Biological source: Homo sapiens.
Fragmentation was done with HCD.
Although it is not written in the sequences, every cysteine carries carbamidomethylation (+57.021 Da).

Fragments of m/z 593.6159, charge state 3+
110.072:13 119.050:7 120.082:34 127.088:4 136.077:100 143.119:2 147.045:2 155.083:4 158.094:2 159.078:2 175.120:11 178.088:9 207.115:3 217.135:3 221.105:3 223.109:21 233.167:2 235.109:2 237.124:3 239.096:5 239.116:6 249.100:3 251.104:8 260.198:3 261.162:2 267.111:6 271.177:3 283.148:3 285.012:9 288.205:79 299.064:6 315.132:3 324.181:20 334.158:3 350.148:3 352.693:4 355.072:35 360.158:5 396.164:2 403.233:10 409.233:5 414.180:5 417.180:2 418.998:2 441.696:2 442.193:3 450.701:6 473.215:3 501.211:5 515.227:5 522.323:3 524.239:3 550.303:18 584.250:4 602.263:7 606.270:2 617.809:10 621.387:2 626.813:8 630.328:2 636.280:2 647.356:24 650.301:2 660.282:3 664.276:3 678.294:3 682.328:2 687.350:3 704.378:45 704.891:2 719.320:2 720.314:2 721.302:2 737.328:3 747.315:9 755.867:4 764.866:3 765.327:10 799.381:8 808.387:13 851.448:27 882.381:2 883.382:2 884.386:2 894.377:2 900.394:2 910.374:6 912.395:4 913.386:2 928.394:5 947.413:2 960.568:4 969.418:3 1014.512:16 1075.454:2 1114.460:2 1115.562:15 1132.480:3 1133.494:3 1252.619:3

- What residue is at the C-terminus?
  That is arginine (R).

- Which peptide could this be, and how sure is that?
  YSFEHTYFGPFDLR (confident)

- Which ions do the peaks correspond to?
  immonium H 110.072; immonium F 120.082; GP-CO internal 127.088; immonium Y 136.077; GP internal 155.083; y1-NH3 158.094; y1 175.120; SF-CO internal 207.115; HT-H2O internal 221.105; a2 223.109; SF internal 235.109; HT internal 239.116; EH-H2O internal 249.100; b2 251.104; EH internal 267.111; y2-NH3 271.177; y2 288.205; y5^2 324.181; y6^2 352.693; PFD internal 360.158; y3 403.233; FEH internal 414.180; GPFD internal 417.180; SFEH internal 501.211; FEHT internal 515.227; y4 550.303; b10-H2O^2 606.270; y10-H2O^2 617.809; y10^2 626.813; y5-NH3 630.328; a5 636.280; y5 647.356; b5 664.276; y11-H2O^2 682.328; y6-NH3 687.350; y6 704.378; a6 737.328; b6-H2O 747.315; y12-H2O^2 755.867; y12^2 764.866; b6 765.327; y13-H2O^2 799.381; y13^2 808.387; y7 851.448; a7 900.394; b7-H2O 910.374; b7 928.394; y8 1014.512; b8 1075.454; y9 1115.562; b9 1132.480; y10 1252.619

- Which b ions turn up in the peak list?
  b2, b5, b6, b7, b8 and b9.

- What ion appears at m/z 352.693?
  You are looking at y6^2 at m/z 352.693, which corresponds to the last 6 residues (GPFDLR), charge 2+.

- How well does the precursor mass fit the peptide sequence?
  The m/z should be 593.6106 in theory, so the error is +8.9 ppm.